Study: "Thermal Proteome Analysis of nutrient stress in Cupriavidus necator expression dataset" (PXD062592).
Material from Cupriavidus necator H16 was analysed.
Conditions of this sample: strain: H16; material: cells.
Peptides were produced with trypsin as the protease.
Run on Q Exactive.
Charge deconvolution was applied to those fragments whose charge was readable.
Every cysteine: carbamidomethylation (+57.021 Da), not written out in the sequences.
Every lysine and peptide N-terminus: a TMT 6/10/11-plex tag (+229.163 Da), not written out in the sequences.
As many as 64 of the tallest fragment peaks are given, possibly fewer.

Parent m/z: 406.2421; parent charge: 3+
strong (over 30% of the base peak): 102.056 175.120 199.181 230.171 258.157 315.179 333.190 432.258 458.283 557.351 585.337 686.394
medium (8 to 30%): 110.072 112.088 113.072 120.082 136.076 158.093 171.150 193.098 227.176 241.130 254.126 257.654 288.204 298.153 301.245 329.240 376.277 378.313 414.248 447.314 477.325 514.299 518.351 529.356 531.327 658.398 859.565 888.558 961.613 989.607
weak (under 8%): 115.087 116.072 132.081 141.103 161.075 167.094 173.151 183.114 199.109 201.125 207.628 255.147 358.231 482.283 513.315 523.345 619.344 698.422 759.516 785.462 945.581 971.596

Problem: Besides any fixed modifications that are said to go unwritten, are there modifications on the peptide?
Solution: The answer is no.

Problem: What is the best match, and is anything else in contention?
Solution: VEVEVVGTR
Reliability: confident
Alternative assignments: -

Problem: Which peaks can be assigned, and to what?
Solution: {"458.283": "b2", "686.394": "b4", "258.157": "y2-H2O", "230.171": "cleaved tag", "557.351": "b3", "175.120": "y1", "432.258": "y4", "333.190": "y3", "102.056": "immonium E", "315.179": "y3-H2O", "414.248": "y4-H2O", "329.240": "b1", "658.398": "a4", "158.093": "y1-NH3", "514.299": "y5-NH3", "529.356": "a3", "112.088": "immonium R-NH3", "301.245": "a1", "531.327": "y5", "257.654": "y5-NH3 2+", "785.462": "b5", "513.315": "y5-H2O", "207.628": "y4-H2O 2+"}

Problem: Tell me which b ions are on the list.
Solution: b1, b2, b3, b4 and b5.

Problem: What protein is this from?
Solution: OmpA family protein (H16_A0788, Q0KDI6), residues 206 to 214.